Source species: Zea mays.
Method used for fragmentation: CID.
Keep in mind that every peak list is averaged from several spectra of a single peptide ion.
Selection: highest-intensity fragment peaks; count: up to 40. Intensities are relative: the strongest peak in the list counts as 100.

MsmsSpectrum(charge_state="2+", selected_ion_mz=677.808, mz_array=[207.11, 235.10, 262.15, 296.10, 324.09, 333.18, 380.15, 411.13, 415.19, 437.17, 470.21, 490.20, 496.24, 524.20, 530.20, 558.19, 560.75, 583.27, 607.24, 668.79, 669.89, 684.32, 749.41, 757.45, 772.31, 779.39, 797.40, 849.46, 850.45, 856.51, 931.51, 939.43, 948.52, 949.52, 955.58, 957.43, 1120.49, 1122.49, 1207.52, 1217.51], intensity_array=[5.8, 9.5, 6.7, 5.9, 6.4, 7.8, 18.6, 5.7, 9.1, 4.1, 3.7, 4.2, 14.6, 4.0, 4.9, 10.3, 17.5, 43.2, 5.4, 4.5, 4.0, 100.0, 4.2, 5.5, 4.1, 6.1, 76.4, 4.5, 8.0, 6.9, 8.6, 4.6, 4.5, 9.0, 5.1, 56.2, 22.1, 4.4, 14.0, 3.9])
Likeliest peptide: FSYC(+57.02)LTSYASR
Assignment confidence: 0.99
Calculated monoisotopic mass: 1353.6023 Da
Matched intensity: 83%
Peak annotations: 207.11: a2; 235.10: b2; 262.15: y2; 296.10: int(YC(+57.02)-CO); 324.09: int(YC(+57.02)); 333.18: y3; 380.15: b3-H2O; 411.13: int(SYC(+57.02)); 437.17: int(YC(+57.02)L); 470.21: y8-H2O++; 496.24: y4; 530.20: a4; 558.19: b4; 560.75: y9++; 583.27: y5; 668.79: precursor-H2O++; 684.32: y6; 772.31: b6; 779.39: y7-H2O; 797.40: y7; 939.43: y8-H2O; 957.43: y8; 1120.49: y9; 1207.52: y10